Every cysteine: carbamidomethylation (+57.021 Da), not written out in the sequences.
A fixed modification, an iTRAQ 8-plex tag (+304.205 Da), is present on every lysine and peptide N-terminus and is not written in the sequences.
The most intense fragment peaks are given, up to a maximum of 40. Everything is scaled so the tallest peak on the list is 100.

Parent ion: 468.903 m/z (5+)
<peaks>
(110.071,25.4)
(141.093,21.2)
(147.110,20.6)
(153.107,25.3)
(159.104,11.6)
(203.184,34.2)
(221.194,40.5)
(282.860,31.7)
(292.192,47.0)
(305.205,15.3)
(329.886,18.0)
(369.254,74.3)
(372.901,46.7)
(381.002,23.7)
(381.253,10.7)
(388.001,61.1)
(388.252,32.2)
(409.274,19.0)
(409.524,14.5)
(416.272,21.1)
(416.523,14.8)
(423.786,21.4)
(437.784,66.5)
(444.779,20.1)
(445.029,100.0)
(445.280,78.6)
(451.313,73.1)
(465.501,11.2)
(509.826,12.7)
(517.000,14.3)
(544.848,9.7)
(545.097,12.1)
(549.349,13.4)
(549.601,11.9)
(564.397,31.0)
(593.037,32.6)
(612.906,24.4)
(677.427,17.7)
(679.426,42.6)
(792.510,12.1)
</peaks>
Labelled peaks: [(110.071, "H immonium"), (292.192, "b_2+++"), (305.205, "tag ion"), (329.886, "b_3+++"), (369.254, "b_1++"), (372.901, "b_4+++"), (437.784, "b_2++"), (451.313, "y_1"), (465.501, "p-NH3^5"), (517.000, "b_5+++"), (564.397, "y_2"), (593.037, "b_7+++"), (612.906, "y_5++"), (677.427, "y_6++"), (679.426, "y_3"), (792.510, "y_4")]
Hits:
#1 KHLEKIDIK, 0.99
Modifications: only the fixed ones; Share of listed intensity explained: 45%; Cleavages seen: 8 of 8; Order not fixed by the main ion series: none

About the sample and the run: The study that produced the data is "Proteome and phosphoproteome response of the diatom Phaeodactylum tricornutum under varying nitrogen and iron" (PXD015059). Sample organism: Phaeodactylum tricornutum. Sample details: material: cells; fraction: fraction 1. Instrument used: LTQ Orbitrap Velos.